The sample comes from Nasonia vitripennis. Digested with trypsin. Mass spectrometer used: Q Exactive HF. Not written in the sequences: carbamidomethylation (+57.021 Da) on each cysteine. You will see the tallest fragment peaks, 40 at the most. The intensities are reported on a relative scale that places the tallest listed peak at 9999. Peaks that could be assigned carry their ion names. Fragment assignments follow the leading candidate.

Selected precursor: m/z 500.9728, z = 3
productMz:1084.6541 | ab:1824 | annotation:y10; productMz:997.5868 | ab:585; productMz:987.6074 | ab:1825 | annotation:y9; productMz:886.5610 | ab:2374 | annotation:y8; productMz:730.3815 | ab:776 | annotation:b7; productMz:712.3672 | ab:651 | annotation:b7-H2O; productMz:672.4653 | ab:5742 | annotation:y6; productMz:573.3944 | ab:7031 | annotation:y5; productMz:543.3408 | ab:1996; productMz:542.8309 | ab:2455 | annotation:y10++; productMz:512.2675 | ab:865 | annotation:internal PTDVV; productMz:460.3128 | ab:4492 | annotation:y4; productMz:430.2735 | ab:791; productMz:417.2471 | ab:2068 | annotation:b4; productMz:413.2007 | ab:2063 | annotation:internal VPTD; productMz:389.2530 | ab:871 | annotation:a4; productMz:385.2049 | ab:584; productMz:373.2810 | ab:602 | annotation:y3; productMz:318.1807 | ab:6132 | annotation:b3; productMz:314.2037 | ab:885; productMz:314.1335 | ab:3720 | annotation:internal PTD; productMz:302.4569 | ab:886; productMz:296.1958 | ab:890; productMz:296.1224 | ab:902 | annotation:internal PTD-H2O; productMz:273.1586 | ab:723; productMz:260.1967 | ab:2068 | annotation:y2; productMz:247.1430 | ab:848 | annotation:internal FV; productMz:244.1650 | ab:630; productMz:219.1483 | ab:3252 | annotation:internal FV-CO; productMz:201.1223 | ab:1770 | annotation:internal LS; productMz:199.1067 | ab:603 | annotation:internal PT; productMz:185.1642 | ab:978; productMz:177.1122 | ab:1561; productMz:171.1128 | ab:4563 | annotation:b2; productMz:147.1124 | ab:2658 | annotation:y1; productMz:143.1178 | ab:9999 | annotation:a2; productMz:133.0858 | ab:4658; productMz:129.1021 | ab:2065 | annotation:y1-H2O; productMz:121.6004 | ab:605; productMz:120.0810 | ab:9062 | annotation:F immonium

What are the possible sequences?
GLFVPTDVVLSLIK (confidence 99%)

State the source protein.
Uncharacterized protein (A0A7M7QNT7), residues 57 to 70.